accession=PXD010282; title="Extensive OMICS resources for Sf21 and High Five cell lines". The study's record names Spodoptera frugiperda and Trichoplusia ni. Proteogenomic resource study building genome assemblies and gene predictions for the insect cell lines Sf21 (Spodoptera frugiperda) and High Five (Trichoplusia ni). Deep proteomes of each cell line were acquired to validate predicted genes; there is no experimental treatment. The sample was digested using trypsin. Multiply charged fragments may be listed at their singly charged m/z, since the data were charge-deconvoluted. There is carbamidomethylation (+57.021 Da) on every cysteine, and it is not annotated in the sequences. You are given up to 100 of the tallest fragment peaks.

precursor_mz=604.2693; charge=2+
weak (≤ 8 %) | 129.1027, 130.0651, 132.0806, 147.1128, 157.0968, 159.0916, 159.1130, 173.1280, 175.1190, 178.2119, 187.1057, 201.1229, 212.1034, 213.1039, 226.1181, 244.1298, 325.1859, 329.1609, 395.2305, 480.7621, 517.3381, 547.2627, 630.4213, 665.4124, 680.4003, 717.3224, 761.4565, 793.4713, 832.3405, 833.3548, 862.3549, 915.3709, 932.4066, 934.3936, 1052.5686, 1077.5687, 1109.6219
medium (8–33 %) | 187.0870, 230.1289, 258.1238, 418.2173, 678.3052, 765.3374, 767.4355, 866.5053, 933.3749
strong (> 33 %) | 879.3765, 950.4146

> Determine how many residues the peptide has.
A total of 10 residues.

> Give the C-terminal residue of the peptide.
R = arginine.

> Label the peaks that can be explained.
175.1190,y1
418.2173,y3
547.2627,y4
678.3052,y5
765.3374,y6
879.3765,y7
950.4146,y8
258.1238,b2
329.1609,b3
862.3549,y7-NH3
932.4066,y8-H2O
230.1289,a2
159.0916,Imm-W

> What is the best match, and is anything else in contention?
AWANSMEGWR
Conf.: firm
Other candidates: n/a

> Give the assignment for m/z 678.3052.
Ion: y5. m/z: 678.3052. Corresponds to the last 5 residues (MEGWR), charge 1+.

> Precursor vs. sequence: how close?
Using the theoretical m/z of 604.2693, one obtains an error of 0.0 ppm.

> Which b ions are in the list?
b2 and b3.